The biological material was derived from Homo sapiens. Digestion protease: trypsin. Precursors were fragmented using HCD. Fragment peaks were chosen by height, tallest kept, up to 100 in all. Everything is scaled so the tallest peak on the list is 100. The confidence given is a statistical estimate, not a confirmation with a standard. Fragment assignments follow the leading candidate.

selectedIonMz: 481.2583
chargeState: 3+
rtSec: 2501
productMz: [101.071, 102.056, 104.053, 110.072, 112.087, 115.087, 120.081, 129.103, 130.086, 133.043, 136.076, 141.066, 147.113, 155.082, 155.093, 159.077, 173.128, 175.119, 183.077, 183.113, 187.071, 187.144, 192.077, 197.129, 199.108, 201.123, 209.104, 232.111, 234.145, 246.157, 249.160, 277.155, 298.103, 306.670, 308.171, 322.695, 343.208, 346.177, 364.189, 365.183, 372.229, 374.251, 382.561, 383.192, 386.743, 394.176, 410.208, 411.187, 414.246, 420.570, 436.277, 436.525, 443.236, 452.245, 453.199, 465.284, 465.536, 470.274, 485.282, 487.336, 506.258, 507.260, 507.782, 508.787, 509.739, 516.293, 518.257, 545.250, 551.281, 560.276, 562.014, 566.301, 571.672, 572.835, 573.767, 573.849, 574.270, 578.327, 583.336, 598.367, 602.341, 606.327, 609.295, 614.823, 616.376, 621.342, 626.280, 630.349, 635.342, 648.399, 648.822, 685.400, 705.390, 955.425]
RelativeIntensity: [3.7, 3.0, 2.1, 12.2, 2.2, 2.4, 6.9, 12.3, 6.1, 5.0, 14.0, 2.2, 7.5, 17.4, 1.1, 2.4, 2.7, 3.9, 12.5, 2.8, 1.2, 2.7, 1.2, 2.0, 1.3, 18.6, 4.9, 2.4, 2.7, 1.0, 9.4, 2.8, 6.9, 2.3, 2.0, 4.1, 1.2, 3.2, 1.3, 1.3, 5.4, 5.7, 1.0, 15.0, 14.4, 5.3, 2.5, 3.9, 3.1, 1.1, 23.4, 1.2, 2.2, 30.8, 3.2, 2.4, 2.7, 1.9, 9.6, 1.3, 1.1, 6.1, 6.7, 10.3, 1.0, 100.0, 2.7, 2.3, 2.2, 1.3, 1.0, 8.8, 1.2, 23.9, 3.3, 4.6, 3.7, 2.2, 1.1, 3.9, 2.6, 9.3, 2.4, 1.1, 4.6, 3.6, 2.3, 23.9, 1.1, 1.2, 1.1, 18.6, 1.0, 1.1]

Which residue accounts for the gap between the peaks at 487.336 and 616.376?
The spacing comes out at 129.040. That corresponds to glutamate (E), residue mass 129.043.

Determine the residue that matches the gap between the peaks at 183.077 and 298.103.
It works out to 115.026, which fits aspartate (D) (residue mass 115.027).

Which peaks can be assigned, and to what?
| m/z | ion |
|---|---|
| 101.071 | imm Q |
| 102.056 | imm E |
| 112.087 | imm R-NH3 |
| 129.103 | y(1)-H2O |
| 130.086 | y(1)-NH3 |
| 133.043 | imm C(cam) |
| 147.113 | y(1) |
| 155.082 | a(2) |
| 159.077 | internal AD-CO |
| 183.077 | b(2) |
| 187.071 | internal AD |
| 298.103 | b(3) |
| 374.251 | y(3) |
| 383.192 | a(4) |
| 386.743 | y(6)(2+) |
| 411.187 | b(4) |
| 420.570 | y(10)(3+) |
| 436.277 | y(7)(2+) |
| 470.274 | internal REIA |
| 487.336 | y(4) |
| 507.782 | y(8)-NH3(2+) |
| 516.293 | y(8)(2+) |
| 545.250 | internal C[Carbamidomethyl]VRE |
| 572.835 | y(9)(2+) |
| 598.367 | y(5)-H2O |
| 616.376 | y(5) |
| 621.342 | y(10)-H2O(2+) |
| 630.349 | y(10)(2+) |
| 955.425 | b(8) |

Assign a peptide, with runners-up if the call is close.
- [Gln->pyro-Glu]-QADIC[Carbamidomethyl]VREIARK (99%)